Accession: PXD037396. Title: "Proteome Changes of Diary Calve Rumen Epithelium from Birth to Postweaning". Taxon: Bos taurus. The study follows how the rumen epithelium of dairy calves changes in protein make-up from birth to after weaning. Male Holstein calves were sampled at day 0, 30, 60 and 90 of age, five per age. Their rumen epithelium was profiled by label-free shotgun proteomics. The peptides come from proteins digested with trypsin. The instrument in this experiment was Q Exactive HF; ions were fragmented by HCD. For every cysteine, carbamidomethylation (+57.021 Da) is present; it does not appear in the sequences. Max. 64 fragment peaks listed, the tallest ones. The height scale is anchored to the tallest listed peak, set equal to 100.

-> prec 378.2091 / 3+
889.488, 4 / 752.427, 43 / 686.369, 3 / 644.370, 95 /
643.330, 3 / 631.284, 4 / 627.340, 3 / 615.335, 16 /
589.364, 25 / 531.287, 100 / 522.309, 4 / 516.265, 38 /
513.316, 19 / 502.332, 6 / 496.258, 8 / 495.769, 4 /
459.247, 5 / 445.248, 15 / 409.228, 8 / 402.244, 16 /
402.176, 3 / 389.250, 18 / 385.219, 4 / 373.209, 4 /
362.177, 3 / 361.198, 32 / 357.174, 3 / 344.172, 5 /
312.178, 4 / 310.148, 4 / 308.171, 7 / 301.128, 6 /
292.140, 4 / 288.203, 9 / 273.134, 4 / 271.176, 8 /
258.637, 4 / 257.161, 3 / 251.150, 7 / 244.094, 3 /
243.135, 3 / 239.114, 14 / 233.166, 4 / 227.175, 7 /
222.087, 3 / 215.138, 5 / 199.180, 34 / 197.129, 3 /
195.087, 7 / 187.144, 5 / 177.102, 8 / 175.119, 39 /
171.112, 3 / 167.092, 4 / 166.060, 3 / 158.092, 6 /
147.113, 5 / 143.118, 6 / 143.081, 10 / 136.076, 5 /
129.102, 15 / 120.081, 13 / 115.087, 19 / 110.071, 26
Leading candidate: AATHYSITIR (99%)
Mods: none
Calculated monoisotopic mass: 1131.6037 Da
Mass error: +1.6 ppm
Intensity explained: 48%
Backbone bonds with an ion: 9 of 9
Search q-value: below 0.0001
Organism: Bos taurus
Measured neutral mass: 1131.605 Da
Order not fixed by the main ion series: none
Peak annotations: imm(H) at 110.071, a2 at 115.087, imm(Y) at 136.076, b2 at 143.081, y1-17 at 158.092, y1 at 175.119, internal IT-28 at 187.144, internal IT-18 at 197.129, internal IT at 215.138, internal TH at 239.114, y2-17 at 271.176, internal HY-28 at 273.134, y2 at 288.203, internal ATH-18 at 292.140, internal HY at 301.128, internal ATH at 310.148, y3 at 389.250, internal THY at 402.176, y7^2 at 445.248, y8^2 at 495.769, y4 at 502.332, y9^2 at 531.287, y5 at 589.364, b6 at 631.284, y6 at 752.427, y7 at 889.488